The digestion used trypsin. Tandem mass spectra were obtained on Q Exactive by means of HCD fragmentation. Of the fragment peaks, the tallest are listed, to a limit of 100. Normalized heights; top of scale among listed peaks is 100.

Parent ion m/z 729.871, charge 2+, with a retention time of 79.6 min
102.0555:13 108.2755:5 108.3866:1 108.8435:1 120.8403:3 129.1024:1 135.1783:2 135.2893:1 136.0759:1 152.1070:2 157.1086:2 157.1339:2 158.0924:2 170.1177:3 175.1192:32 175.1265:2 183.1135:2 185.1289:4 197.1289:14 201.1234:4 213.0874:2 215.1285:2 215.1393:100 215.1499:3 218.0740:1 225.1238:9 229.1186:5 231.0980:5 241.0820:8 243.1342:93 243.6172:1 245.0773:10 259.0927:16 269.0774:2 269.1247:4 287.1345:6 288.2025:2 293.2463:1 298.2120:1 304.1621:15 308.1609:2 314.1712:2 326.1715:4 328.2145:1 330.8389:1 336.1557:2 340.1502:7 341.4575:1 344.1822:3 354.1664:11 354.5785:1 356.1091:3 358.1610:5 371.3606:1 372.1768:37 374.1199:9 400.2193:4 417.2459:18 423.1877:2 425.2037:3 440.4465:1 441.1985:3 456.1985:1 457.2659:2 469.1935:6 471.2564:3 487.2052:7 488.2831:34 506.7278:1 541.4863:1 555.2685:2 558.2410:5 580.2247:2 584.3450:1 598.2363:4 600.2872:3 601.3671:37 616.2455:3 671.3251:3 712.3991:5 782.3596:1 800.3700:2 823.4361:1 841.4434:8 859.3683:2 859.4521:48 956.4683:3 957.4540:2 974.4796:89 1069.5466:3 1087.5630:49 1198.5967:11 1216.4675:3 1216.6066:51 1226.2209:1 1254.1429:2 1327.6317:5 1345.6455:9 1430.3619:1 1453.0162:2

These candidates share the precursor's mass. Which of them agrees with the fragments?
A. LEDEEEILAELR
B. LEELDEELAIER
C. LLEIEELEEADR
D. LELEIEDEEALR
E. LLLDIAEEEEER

Best fit: B

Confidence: confident
Fragment ions:
102.0555  E immonium
157.1086  y1-H2O
157.1339  LA-CO internal
158.0924  y1-NH3
175.1192  y1
185.1289  LA internal
201.1234  LD-CO internal
215.1393  a2
225.1238  b2-H2O
229.1186  LD internal
231.0980  EE-CO internal
241.0820  EE-H2O internal
243.1342  b2
245.0773  DE internal
259.0927  EE internal
287.1345  y2-NH3
298.2120  LAI internal
304.1621  y2
314.1712  ELA internal
340.1502  ELD-H2O internal
344.1822  a3
354.1664  b3-H2O
356.1091  DEE-H2O internal
358.1610  ELD internal
372.1768  b3
374.1199  DEE internal
400.2193  y3-NH3
417.2459  y3
471.2564  y4-NH3
487.2052  EELD internal
488.2831  y4
584.3450  y5-NH3
600.2872  b5
601.3671  y5
712.3991  y6-H2O
841.4434  y7-H2O
859.4521  y7
956.4683  y8-H2O
957.4540  y8-NH3
974.4796  y8
1069.5466  y9-H2O
1087.5630  y9
1198.5967  y10-H2O
1216.6066  y10
1327.6317  y11-H2O
1345.6455  y11